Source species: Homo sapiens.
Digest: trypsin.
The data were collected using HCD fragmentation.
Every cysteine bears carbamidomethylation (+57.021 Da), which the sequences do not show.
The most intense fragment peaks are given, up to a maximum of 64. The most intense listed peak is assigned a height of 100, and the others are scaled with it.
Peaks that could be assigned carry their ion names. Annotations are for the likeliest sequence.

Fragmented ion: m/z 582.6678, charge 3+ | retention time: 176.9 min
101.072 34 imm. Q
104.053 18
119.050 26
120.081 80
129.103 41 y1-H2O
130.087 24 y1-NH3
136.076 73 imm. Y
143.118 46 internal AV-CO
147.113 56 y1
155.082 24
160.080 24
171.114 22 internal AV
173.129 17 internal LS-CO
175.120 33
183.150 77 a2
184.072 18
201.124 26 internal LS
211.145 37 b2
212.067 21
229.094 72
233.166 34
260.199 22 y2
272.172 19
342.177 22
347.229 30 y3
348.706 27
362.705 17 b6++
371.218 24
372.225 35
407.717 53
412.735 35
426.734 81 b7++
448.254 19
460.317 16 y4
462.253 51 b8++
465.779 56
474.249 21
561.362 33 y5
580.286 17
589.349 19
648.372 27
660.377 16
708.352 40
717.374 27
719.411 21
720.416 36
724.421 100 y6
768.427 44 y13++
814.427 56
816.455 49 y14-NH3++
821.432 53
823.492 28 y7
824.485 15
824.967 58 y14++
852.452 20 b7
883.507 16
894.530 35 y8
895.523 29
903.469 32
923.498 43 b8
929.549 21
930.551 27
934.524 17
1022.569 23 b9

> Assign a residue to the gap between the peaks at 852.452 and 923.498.
Observed difference: 71.046. Matching residue: alanine (A). Residue mass: 71.037.

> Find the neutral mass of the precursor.
A neutral mass of 1744.982 Da follows from (m/z − 1.00728) × 3.

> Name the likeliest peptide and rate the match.
#1 PLDRELQAVYTLSLK, probability 99%